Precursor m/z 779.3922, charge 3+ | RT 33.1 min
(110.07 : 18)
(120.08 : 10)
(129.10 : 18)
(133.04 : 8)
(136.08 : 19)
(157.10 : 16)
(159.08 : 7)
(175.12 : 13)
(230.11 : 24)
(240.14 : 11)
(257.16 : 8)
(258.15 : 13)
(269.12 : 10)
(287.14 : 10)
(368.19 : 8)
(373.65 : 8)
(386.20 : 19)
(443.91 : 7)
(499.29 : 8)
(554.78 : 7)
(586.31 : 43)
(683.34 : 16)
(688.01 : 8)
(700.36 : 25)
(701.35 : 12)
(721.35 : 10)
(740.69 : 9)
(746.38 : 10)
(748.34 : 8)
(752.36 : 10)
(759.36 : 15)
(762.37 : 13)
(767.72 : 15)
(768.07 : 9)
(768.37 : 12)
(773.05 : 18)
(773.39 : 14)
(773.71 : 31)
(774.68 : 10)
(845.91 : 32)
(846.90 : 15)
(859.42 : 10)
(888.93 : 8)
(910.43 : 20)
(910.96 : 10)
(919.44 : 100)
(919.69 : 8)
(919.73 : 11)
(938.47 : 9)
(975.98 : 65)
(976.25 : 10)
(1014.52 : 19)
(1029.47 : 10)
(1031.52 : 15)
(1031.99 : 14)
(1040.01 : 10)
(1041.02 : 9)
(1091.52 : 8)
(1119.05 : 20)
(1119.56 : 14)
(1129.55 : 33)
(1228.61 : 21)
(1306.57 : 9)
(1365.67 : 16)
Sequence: VGTQIFTSHHVDSNLNPQWR
Est. probability: 99%
Mass error: +3.8 ppm
Bond coverage: 14 of 19
Neutral mass: 2335.155 Da
Peak identities:
* 175.12 = y1
* 586.31 = y4
* 700.36 = y5
* 1014.52 = y8
* 1129.55 = y9
* 1228.61 = y10
* 1365.67 = y11
* 683.34 = y11^2
* 845.91 = y14^2
* 919.44 = y15^2
* 975.98 = y16^2
* 1040.01 = y17^2
* 1119.05 = y19^2
* 157.10 = b2
* 258.15 = b3
* 386.20 = b4
* 499.29 = b5
* 554.78 = b10^2
* 762.37 = b14^2
* 910.43 = y15-18^2
* 240.14 = b3-18
* 368.19 = b4-18
* 1091.52 = b10-17
* 129.10 = a2
* 773.39 = precursor-18^3
* 773.71 = precursor-17^3
* 159.08 = internal GT
* 230.11 = internal TQ
* 269.12 = internal GTQ-18
* 287.14 = internal GTQ
* 110.07 = imm H
* 120.08 = imm F

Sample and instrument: Material from Scophthalmus maximus was analysed. Proteolytic enzyme: trypsin. Tandem mass spectra were obtained on Q Exactive HF by means of HCD fragmentation.